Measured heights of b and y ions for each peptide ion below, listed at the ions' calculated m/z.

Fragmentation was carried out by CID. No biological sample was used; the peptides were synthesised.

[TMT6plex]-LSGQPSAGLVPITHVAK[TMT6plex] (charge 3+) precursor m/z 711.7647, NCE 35
342.2237	6	y4(2+)
343.2543	3	b1
376.2757	15	y1
392.7476	13	y5(2+)
430.2863	2	b2
447.3128	70	y2
449.2896	5	y6(2+)
487.3078	2	b3
497.8160	87	y7(2+)
546.3813	38	y3
547.3502	21	y8(2+)
603.8922	2	y9(2+)
615.3663	38	b4
632.4030	5	y10(2+)
683.4402	30	y4
759.9639	11	y13(2+)
784.4879	18	y5
794.4564	24	b14(2+)
799.4511	5	b6
823.9932	2	y14(2+)
843.9907	43	b15(2+)
852.5039	4	y15(2+)
870.4882	6	b7
879.5092	12	b16(2+)
896.0200	4	y16(2+)
897.5719	5	y6
927.5097	35	b8
994.6247	100	y7
1040.5938	27	b9
1093.6931	5	y8
1139.6622	63	b10
1349.7991	5	b12
1450.8467	3	b13

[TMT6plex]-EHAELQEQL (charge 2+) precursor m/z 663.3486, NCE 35
260.1605	2	y2
348.6794	3	b4(2+)
359.2128	1	b1
389.2031	2	y3
405.2214	4	b5(2+)
469.2507	18	b6(2+)
496.2717	4	b2
517.2617	2	y4
533.7720	19	b7(2+)
567.3088	4	b3
597.8013	100	b8(2+)
630.3457	3	y5
696.3514	12	b4
809.4355	16	b5
830.4254	1	y7
937.4941	18	b6
1066.5366	14	b7

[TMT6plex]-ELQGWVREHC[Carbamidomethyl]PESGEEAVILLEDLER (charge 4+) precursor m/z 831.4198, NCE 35
304.1616	1	y2
417.2456	2	y3
532.2725	7	y4
675.3213	2	b15(3+)
682.8672	1	b9(2+)
742.3512	44	y19(3+)
762.8826	2	b10(2+)
775.0374	100	b18(3+)
811.4090	1	b11(2+)
812.7321	21	b19(3+)
850.4267	33	b20(3+)
851.4307	34	y15(2+)
887.4833	14	y7
1000.5673	11	y8
1099.6357	3	y9
1113.0232	3	y19(2+)
1162.0524	7	b18(2+)
1170.6729	1	y10
1218.5944	3	b19(2+)
1275.1365	1	b20(2+)

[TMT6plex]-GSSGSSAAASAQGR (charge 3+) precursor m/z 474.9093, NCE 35
175.1190	16	y1
232.1404	10	y2
287.1917	3	b1
295.1562	3	y6(2+)
330.6748	26	y7(2+)
360.1990	58	y3
366.1934	6	y8(2+)
431.2361	81	y4
461.2557	23	b3
518.2772	100	b4
525.2521	3	y12(2+)
589.3052	77	y6
660.3423	26	y7
692.3412	3	b6
731.3795	6	y8
763.3784	16	b7
834.4155	6	b8

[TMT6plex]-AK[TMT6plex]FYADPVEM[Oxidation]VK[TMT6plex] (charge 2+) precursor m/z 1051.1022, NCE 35
376.2757	5	y1
475.3441	2	y2
658.4652	5	b2
805.5336	5	b3
813.9337	2	b10(2+)
947.5433	59	y6
968.5970	7	b4
1039.6340	7	b5
1154.6610	100	b6
1350.7822	5	b8
1443.7391	5	y10
1479.8248	9	b9
1725.9286	5	b11

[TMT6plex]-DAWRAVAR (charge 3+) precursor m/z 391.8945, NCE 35
175.1190	8	y1
246.1561	5	y2
286.6850	1	y5(2+)
345.2245	43	y3
379.7110	12	b4(2+)
415.2296	100	b5(2+)
416.2616	36	y4
464.7637	10	b6(2+)
500.2823	24	b7(2+)
602.3136	6	b3

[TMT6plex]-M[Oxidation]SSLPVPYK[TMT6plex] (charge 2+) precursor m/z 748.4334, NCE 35
376.2757	15	y1
377.2056	4	b1
464.2376	2	b2
539.3391	2	y2
551.2697	9	b3
636.3918	100	y3
664.3537	34	b4
735.4603	2	y4
761.4065	2	b5
832.5130	96	y5
860.4749	35	b6
945.5970	11	y6
1032.6292	8	y7
1119.6611	13	y8
1120.5909	6	b8

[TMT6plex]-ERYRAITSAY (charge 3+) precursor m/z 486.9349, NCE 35
182.0812	40	y1
253.1183	7	y2
258.1606	5	b2(2+)
340.1503	3	y3
359.2128	10	b1
391.2138	3	y7(2+)
417.7428	47	b4(2+)
453.2614	4	b5(2+)
472.7455	12	y8(2+)
509.8034	5	b6(2+)
515.3139	1	b2
550.7960	15	y9(2+)
560.3273	6	b7(2+)
603.8433	45	b8(2+)
625.3192	77	y6
639.3618	100	b9(2+)
944.4836	2	y8

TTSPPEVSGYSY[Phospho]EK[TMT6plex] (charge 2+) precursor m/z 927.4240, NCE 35
376.2757	3	y1
505.3183	2	y2
613.2828	1	b6
712.3512	5	b7
734.3339	4	y10(2+)
748.3480	4	y3
782.8604	100	y11(2+)
799.3832	4	b8
826.3763	30	y12(2+)
835.3800	7	y4
856.4047	3	b9
876.9002	3	y13(2+)
998.4434	2	y5
1019.4680	2	b10
1055.4648	7	y6
1106.5000	1	b11
1142.4968	14	y7
1241.5653	4	y8
1467.6606	2	y10
1478.5723	2	b13

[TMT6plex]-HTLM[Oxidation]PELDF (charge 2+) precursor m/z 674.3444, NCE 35
281.1132	2	y2
364.7018	5	b4(2+)
367.2291	2	b1
394.1973	2	y3
468.2768	4	b2
477.7495	25	b6(2+)
534.2915	39	b7(2+)
581.3608	14	b3
591.8049	100	b8(2+)
620.2926	47	y5
728.3962	82	b4
767.3280	6	y6
954.4916	7	b6
1067.5757	2	b7

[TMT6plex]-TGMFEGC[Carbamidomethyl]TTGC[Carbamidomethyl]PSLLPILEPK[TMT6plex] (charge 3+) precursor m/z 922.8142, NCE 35
301.6892	6	y3(2+)
331.2179	1	b1
376.2757	13	y1
414.7733	4	y5(2+)
463.2996	32	y6(2+)
473.3285	100	y2
519.2798	6	b3
519.8417	3	y7(2+)
602.3711	30	y3
666.3483	8	b4
668.4261	14	y10(2+)
715.4551	22	y4
776.9521	3	y12(2+)
795.3909	14	b5
827.4760	2	y13(2+)
828.5392	3	y5
852.4123	4	b6
877.9998	4	y14(2+)
925.5920	2	y6
1012.4429	14	b7
1038.6760	24	y7
1113.4906	10	b8
1124.5814	3	y18(2+)
1151.7601	1	y8
1214.5383	13	b9
1271.5598	6	b10
1335.8448	6	y10
1431.5905	38	b11
1728.7593	5	b14
1841.8434	23	b15

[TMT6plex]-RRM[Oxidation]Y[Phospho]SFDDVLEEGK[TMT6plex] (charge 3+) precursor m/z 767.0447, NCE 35
345.2076	9	b3(2+)
376.2757	22	y1
386.2713	1	b1
402.7369	2	y5(2+)
433.2972	33	y2
509.7845	1	y7(2+)
510.2384	2	b5(2+)
542.3724	3	b2
562.3398	35	y3
567.2980	1	y8(2+)
583.7726	3	b6(2+)
641.2861	75	b7(2+)
684.3482	4	y10(2+)
689.4078	16	b3
691.3824	45	y4
698.7996	100	b8(2+)
748.3337	46	b9(2+)
804.4664	43	y5
805.8630	27	y11(2+)
869.3971	35	b11(2+)
903.5349	60	y6
932.4375	2	b4
933.9184	37	b12(2+)
957.4313	5	y13(2+)
962.4291	10	b13(2+)
1018.5618	32	y7
1019.4695	17	b5
1133.5887	3	y8
1280.6571	3	y9